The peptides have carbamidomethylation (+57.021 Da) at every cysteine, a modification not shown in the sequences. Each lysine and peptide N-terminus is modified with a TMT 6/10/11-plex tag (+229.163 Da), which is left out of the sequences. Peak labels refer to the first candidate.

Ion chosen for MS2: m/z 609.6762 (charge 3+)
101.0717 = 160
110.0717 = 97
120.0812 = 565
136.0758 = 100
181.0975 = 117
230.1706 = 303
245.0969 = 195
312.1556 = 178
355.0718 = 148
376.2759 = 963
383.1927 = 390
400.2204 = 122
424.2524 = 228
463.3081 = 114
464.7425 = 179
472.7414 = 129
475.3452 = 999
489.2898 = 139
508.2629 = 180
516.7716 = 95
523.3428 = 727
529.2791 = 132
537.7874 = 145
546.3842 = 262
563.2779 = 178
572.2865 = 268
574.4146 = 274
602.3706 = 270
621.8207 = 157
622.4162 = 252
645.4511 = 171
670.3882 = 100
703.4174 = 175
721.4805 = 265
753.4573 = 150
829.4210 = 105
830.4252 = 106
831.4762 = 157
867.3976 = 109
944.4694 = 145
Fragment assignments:
y1	376.2759
y2	523.3428
y3	622.4162
y4	753.4573
b3	489.2898
b4	602.3706
b5	703.4174
b6	831.4762
immonium Q	101.0717
immonium F	120.0812
cleaved tag	230.1706
Proposed peptides: {"TGTLTQNEMVFK": "99%"}
Molecular formula: C75[13C]8H137N17[15N]2O24S
Precursor mass error: +3.0 ppm
Bonds covered: 8 of 11
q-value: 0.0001
Measured neutral mass: 1826.007 Da
Order taken from the database: T1-T3, N7-E8

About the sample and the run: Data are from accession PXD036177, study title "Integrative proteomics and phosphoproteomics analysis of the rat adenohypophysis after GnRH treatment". This one is from Rattus norvegicus. enzyme=trypsin. Instrument: Q Exactive HF; fragmentation: HCD.